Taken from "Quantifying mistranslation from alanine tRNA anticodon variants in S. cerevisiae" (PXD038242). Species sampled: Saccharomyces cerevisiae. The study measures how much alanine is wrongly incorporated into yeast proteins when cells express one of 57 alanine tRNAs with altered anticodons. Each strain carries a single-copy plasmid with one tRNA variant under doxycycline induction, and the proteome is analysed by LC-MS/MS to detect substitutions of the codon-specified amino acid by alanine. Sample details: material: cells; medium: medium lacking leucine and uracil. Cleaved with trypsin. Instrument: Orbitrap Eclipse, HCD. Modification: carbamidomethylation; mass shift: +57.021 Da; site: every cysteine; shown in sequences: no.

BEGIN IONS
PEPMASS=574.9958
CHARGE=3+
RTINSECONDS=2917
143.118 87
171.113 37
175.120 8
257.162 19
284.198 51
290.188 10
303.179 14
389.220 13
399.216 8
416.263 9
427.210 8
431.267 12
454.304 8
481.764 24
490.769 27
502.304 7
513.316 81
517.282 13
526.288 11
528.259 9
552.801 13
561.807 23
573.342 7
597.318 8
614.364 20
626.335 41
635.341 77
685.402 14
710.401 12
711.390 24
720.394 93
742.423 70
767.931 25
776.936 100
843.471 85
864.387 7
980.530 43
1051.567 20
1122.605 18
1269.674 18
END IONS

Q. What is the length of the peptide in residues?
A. The peptide is 17 residues long.

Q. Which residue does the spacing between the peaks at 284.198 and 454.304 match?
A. gap=170.106; residue=lysine (K) with acetylation; residue mass=170.106

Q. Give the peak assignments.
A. 175.12 y1 +R, 303.18 y3 +AG, 416.26 y4 +I, 513.32 y5 +P, 257.16 y5^2, 614.36 y6 +T, 685.40 y7 +A, 742.42 y8 +G, 843.47 y9 +T, 980.53 y10 +H, 490.77 y10^2, 1051.57 y11 +A, 526.29 y11^2, 1122.61 y12 +A, 561.81 y12^2, 1269.67 y13 +F, 635.34 y13^2, 720.39 y14^2 +K(ac), 776.94 y15^2 +L, 171.11 b2 +AV, 284.20 b3 +L, 454.30 b4 +K(ac), 481.76 y10-H2O^2, 517.28 y11-H2O^2, 552.80 y12-H2O^2, 626.34 y13-H2O^2, 711.39 y14-H2O^2, 767.93 y15-H2O^2, 597.32 b12-NH3^2, 143.12 a2, 389.22 internal K(ac)FA, 427.21 internal FAAH, 431.27 internal LK(ac)F, 502.30 internal LK(ac)FA

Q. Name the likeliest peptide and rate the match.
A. AVLK(ac)FAAHTGATPIAGR (very strong)

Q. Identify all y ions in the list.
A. y1, y3, y4, y5, y6, y7, y8, y9, y10, y11, y12, y13, y14 and y15.

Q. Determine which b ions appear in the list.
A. b2, b3 and b4.

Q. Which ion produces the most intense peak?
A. m/z 776.936 is y15^2: the last 15 residues (LKFAAHTGATPIAGR), charge 2+.

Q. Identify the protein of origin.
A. Small ribosomal subunit protein uS2B (RPS0B, P46654), residues 85 to 101 (shared; other genes: 1).